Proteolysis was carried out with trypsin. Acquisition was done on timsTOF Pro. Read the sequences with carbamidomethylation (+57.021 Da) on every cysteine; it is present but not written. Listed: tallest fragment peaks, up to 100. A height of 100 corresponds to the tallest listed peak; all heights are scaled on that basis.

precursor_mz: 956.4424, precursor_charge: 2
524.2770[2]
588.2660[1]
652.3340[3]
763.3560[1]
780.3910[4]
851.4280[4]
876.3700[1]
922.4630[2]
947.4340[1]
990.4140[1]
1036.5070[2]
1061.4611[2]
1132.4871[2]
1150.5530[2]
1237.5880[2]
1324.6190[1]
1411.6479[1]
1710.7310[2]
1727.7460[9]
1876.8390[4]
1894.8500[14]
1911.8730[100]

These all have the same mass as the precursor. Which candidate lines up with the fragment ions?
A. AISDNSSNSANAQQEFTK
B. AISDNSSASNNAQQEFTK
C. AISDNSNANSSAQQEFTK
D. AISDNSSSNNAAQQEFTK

Option D: AISDNSSSNNAAQQEFTK. Tally of matched b and y ions: 14 for A, 12 for B, 11 for C and 17 for D.

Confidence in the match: very strong
Explained peaks: y4+ = 524.2770, y5+ = 652.3340, y6+ = 780.3910, y7+ = 851.4280, y8+ = 922.4630, y9+ = 1036.5070, y10+ = 1150.5530, y11+ = 1237.5880, y12+ = 1324.6190, y13+ = 1411.6479, y14++ = 763.3560, y16+ = 1727.7460, b6+ = 588.2660, b9+ = 876.3700, b10+ = 990.4140, b11+ = 1061.4611, b12+ = 1132.4871, y16-NH3+ = 1710.7310, parent-H2O++ = 947.4340, parent+ = 1911.8730